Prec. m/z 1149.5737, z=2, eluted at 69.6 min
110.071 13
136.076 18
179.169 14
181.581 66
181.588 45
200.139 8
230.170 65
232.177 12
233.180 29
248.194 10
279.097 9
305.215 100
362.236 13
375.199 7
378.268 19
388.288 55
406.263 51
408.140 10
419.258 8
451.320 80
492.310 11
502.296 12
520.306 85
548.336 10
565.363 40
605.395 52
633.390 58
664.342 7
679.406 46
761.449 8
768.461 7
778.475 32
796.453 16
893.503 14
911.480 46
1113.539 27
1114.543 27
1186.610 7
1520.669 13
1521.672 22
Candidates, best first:
  [+304.2071]-TNIYDSDYEDVNNK[+304.2071]: 99%
PTMs: a TMTpro tag on the N-terminus and a TMTpro tag on K14 | Molecular formula: C87[13C]14H154N20[15N]4O36 | Theoretical neutral mass: 2297.1309 Da | Explained intensity: 69% | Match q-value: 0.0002 | Taxon: Plasmodium falciparum | Residues the ladder does not order: S6-D7, Y8-E9
Ion assignments: 451.320 -> y1, 565.363 -> y2, 679.406 -> y3, 778.475 -> y4, 893.503 -> y5, 406.263 -> b1, 520.306 -> b2, 633.390 -> b3, 796.453 -> b4, 911.480 -> b5, 1113.539 -> b7, 1520.669 -> b10, 548.336 -> y2-17, 761.449 -> y4-17, 502.296 -> b2-18, 378.268 -> a1, 492.310 -> a2, 605.395 -> a3, 768.461 -> a4, 279.097 -> internal-YD, 408.140 -> internal-DYE, 136.076 -> imm(Y), 305.215 -> intact tag, 1114.543 -> b7 iso1, 1521.672 -> b10 iso1

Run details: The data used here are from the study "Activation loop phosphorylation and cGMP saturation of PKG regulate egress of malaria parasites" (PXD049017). Material from Plasmodium falciparum 3D7 was analysed. The sample: strain: 3D7; material: schizonts; treatment: compound 2 for 2 h then washout for 15 min; extract: phosphopeptides (SMOAC TiO2 and Fe-NTA), high pH reversed-phase fraction; tmt mix: PKG-GFP control, pkg T695A and pkg T695E lines (rapamycin treated), 3 biological x 2 technical replicates; fraction: 4. Proteolysis was carried out with trypsin. Fragment spectra were generated by HCD and measured on Orbitrap Eclipse.